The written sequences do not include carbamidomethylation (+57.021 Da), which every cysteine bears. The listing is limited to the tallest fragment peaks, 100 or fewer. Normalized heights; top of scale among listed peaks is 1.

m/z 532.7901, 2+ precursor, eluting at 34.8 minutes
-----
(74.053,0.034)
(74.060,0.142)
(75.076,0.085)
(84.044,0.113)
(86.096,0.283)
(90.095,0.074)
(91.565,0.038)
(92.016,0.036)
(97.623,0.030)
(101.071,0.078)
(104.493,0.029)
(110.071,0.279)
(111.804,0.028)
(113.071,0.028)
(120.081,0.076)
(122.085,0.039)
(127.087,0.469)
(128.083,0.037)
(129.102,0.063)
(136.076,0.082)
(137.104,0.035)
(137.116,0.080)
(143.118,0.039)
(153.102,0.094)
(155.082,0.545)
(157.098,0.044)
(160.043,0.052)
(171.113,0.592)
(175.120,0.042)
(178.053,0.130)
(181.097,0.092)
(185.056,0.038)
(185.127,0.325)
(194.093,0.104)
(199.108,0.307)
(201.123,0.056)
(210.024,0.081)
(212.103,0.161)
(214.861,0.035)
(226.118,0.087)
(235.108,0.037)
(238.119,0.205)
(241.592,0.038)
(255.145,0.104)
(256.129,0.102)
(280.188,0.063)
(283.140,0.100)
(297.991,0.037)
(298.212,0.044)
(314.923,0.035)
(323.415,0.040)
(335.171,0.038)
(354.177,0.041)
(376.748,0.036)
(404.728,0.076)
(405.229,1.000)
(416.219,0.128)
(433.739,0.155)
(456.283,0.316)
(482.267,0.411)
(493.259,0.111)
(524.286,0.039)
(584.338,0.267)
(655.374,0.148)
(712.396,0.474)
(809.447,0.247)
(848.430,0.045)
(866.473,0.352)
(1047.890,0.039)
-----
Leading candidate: TPGPGAQSALR[Label:13C(6)15N(4)], probability 0.99
Modifications: a heavy SILAC label on R11
Monoisotopic mass: 1063.5650 Da
Precursor mass error: +0.6 ppm
From protein: Small ribosomal subunit protein uS11 (RPS14, P62263)
Neutral mass: 1063.566 Da
Stretches of unproven order: S8-A9
Explained peaks: 185.13 [y_1], 298.21 [y_2], 456.28 [y_4], 584.34 [y_5], 655.37 [y_6], 712.40 [y_7], 809.45 [y_8], 405.23 [y_8^2], 866.47 [y_9], 433.74 [y_9^2], 482.27 [y_10^2], 199.11 [b_2], 256.13 [b_3], 181.10 [b_2-H2O], 238.12 [b_3-H2O], 335.17 [b_4-H2O], 74.06 [a_1], 171.11 [a_2], 127.09 [internal-PG-CO], 155.08 [internal-PG], 212.10 [internal-GPG], 226.12 [internal-PGA], 283.14 [internal-GPGA], 354.18 [internal-PGAQ], 84.04 [immonium Q-NH3], 86.10 [immonium L/I], 101.07 [immonium Q]

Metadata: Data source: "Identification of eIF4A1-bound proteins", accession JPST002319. Sampled organism(s): Homo sapiens. SILAC labelling (light naive, heavy SBP-eIF4A1); streptavidin pulldown from lysates; pulldowns pooled; LC-MS/MS on Q Exactive. The sample: strain: HEK293; material: cells; extract: streptavidin pulldown; silac mix: light naive cells vs heavy SBP-tagged eIF4A1-expressing cells. Enzyme used for proteolysis: trypsin. Spectrometer: Q Exactive.